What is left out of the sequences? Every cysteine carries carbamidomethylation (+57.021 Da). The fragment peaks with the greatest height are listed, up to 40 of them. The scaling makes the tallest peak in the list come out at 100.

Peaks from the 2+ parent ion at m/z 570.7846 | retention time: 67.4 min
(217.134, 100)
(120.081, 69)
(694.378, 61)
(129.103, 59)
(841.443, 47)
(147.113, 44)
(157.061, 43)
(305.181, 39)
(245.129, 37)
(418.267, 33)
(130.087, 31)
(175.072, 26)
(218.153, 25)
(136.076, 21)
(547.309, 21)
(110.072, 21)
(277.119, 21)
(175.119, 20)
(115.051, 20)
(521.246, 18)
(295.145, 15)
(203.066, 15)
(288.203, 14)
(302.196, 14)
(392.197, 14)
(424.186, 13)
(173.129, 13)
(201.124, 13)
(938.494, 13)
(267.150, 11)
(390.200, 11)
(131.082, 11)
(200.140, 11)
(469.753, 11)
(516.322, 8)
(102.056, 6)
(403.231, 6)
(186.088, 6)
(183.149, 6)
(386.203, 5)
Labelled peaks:
147.113 y1
218.153 y2
305.181 y3
418.267 y4
547.309 y5
694.378 y6
841.443 y7
938.494 y8
469.753 y8++
203.066 b2
129.103 y1-H2O
130.087 y1-NH3
200.140 y2-H2O
201.124 y2-NH3
175.072 a2
217.134 int. PF-CO
245.129 int. PF
267.150 int. FF-CO
277.119 int. FE
295.145 int. FF
390.200 int. FEL
392.197 int. PFF
424.186 int. FFE
102.056 E immonium
120.081 F immonium
Assignment: SDPFFELSAK [secure, 99%]
Calculated mass: 1139.5499 Da
Explained intensity: 77%
Bonds covered: 8 of 9
Measured neutral mass: 1139.555 Da
Order not fixed by the main ion series: S1-D2

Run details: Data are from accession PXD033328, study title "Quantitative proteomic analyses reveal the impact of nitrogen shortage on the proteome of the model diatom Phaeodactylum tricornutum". This one is from Phaeodactylum tricornutum. Proteins were subjected to digestion with trypsin. Measured on Q Exactive HF (HCD).